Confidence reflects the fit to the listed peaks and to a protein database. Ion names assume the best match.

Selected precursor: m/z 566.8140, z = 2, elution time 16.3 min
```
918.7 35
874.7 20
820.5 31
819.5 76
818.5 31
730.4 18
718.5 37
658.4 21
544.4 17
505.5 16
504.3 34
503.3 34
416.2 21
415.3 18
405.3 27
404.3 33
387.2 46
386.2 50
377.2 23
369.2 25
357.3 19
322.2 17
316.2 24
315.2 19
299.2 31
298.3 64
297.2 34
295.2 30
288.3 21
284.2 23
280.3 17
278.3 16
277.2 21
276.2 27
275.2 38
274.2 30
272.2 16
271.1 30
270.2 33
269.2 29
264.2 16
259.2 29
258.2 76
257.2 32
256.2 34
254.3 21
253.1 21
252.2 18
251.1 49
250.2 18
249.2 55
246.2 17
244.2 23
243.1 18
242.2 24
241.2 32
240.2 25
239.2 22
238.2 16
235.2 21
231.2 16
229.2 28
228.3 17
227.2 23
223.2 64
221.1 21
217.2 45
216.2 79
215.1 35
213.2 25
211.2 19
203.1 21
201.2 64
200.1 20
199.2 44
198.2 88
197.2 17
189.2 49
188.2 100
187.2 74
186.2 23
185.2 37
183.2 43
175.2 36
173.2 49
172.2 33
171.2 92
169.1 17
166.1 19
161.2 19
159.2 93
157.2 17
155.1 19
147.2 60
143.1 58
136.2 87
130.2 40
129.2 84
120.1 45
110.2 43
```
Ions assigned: {"y1": 147.2, "a2": 188.2, "b2": 216.2, "y2": 275.2, "b3-H2O": 297.2, "b3": 315.2, "y3": 404.3, "b4": 416.2, "y4": 503.3, "y7": 818.5}
Call: NTVTTLVEQK, very strong, 99%
Modified residues: none
Formula: C48H85N13O18
Calculated monoisotopic mass: 1131.6136 Da
Intensity explained: 13%
Cleavages seen: 7 of 9
Termini: one end was not made by the enzyme
Residues whose order the peaks leave open: N1-T2, T5-L6

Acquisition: The sample was taken from Apis mellifera. The study maps the cell surface proteome (surfaceome) of honey bee hemocytes to catalogue proteins that mediate immune cell interactions. Hemocytes were shaved with trypsin to release surface peptides, which were analysed by shotgun proteomics alongside transcriptomics. Conditions of this sample: material: hemocytes; extract: cell-surface tryptic shaving peptides. Digested with trypsin. MS instrument: Orbitrap Exploris 240 | fragmentation: HCD. The fragment scans are low resolution (about ±0.5 m/z).